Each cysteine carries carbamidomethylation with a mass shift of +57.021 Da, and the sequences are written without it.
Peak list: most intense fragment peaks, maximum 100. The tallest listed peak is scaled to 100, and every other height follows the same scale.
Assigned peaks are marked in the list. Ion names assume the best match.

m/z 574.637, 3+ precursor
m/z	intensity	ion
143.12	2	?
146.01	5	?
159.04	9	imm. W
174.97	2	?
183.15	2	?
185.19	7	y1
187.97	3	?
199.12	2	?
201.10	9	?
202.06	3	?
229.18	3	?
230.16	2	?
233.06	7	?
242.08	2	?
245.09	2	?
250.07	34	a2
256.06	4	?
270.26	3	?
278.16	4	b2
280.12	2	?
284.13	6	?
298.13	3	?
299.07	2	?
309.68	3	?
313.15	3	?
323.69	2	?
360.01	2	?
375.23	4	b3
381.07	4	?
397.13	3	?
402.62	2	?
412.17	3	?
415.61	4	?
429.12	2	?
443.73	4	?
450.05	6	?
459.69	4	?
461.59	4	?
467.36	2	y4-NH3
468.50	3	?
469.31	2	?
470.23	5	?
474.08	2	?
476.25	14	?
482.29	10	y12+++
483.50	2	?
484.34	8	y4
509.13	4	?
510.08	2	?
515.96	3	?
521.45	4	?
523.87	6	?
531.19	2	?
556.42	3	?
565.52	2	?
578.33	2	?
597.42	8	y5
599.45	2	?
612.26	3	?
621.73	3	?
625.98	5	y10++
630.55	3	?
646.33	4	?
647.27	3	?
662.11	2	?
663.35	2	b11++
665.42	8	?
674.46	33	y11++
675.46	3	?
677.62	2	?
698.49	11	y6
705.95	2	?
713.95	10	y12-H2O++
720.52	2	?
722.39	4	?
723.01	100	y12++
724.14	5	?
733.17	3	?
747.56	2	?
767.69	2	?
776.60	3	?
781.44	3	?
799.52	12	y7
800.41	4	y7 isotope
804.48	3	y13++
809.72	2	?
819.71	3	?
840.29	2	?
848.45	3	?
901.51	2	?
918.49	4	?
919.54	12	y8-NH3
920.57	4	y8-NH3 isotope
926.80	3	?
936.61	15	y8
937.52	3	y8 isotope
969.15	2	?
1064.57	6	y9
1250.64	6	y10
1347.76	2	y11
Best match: NYPPWQHTTLSVLR[+10.0083] 0.99
Mods: a heavy SILAC label on R14
Molecular formula: C73[13C]6H118N18[15N]4O21
Matched intensity: 56%
Cleavages seen: 12 of 13
Protein: Leucine--tRNA ligase, cytoplasmic (LARS1, Q9P2J5)
Protein's organism: Homo sapiens

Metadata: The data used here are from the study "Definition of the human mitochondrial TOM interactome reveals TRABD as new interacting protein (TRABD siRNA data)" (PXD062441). The sample was prepared from Homo sapiens. Recorded for this sample: strain: HEK293 Flp-In T-REx; material: whole cell lysate; medium: SILAC DMEM high glucose with 10% dialyzed FBS; time: 72 h after siRNA transfection; silac mix: TRABD siRNA versus non-targeting siRNA. The protein sample was treated with trypsin for digestion. The measurements used Orbitrap Ascend as the mass spectrometer and HCD for fragmentation. The fragment scans are low resolution (about ±0.5 m/z).